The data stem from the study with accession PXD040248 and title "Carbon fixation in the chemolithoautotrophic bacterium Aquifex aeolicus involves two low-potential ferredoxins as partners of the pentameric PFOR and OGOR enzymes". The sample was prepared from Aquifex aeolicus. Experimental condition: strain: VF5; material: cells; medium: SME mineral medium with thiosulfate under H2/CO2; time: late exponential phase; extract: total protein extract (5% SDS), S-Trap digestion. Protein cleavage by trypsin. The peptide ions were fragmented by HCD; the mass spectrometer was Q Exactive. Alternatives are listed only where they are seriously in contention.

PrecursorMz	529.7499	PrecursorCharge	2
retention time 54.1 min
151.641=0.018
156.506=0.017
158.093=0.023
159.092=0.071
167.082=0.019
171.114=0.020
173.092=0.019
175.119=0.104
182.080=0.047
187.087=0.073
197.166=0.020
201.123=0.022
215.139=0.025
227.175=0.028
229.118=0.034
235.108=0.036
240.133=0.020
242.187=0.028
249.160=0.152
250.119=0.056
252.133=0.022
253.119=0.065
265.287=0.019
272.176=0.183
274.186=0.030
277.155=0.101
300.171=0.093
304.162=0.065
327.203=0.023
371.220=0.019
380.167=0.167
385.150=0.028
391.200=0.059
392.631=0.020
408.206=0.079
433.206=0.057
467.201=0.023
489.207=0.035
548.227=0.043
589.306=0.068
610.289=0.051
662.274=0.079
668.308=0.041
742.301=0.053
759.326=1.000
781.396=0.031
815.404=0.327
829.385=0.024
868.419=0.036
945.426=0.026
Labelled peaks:
y(1)-NH3	158.093
immonium W	159.092
y(1)	175.119
a(2)	272.176
b(2)	300.171
y(2)	304.162
y(6)++	380.167
y(3)	433.206
y(4)	548.227
y(5)	662.274
y(6)-NH3	742.301
y(6)	759.326
Peptide call: IWPNDEER
Estimated confidence: 0.99
Modifications: none
Theoretical neutral mass: 1057.4829 Da
Precursor error: +2.2 ppm
Share of listed intensity explained: 52%
Cleavages seen: 6 of 7
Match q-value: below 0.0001
Taxon: Aquifex aeolicus